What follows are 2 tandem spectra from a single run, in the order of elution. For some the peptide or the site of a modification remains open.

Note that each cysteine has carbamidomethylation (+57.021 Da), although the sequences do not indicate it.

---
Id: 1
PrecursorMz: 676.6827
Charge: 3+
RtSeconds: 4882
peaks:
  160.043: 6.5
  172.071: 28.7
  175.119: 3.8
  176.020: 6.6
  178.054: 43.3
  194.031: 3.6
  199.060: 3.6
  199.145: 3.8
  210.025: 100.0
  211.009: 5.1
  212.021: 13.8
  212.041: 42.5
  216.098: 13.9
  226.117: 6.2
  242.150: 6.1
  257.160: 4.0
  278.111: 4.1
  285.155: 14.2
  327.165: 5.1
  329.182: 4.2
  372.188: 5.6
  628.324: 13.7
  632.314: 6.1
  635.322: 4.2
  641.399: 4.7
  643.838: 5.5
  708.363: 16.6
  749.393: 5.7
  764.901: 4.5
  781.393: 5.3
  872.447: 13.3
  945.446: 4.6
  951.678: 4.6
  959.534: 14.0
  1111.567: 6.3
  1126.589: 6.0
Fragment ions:
m/z 643.838: y14++
m/z 708.363: y15++ +E
m/z 764.901: y16++ +L
m/z 872.447: y18++ +SQ
m/z 172.071: b2 +GN
m/z 285.155: b3 +L
m/z 372.188: b4 +S
m/z 242.150: y3-H2O
m/z 635.322: y14-NH3++
m/z 257.160: a3
m/z 329.182: internal LSQ
Suggested sequence: GNLSQLEGGGENAAKDKVVAA [fairly confident]

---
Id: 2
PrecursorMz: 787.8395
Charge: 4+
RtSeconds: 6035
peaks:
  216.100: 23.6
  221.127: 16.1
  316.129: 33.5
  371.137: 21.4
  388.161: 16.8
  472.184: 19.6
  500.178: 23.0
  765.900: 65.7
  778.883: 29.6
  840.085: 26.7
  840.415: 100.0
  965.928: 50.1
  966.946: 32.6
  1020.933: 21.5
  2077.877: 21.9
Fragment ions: none made
Suggested sequence: no peptide assigned

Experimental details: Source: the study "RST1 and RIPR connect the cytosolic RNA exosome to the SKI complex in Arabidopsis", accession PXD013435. Source species: Arabidopsis thaliana. Co-immunoprecipitation proteomics in Arabidopsis flower buds to identify partners of the cytosolic RNA exosome. GFP-tagged RST1, RIPR, RRP41, RRP45B/CER7 and RRP45A were used as baits, compared with control IPs (wild type or free GFP with anti-GFP antibodies, and anti-HA IPs). Conditions of this sample: strain: Col-0; material: flower buds. For digestion, trypsin was used. These spectra were measured on Q Exactive.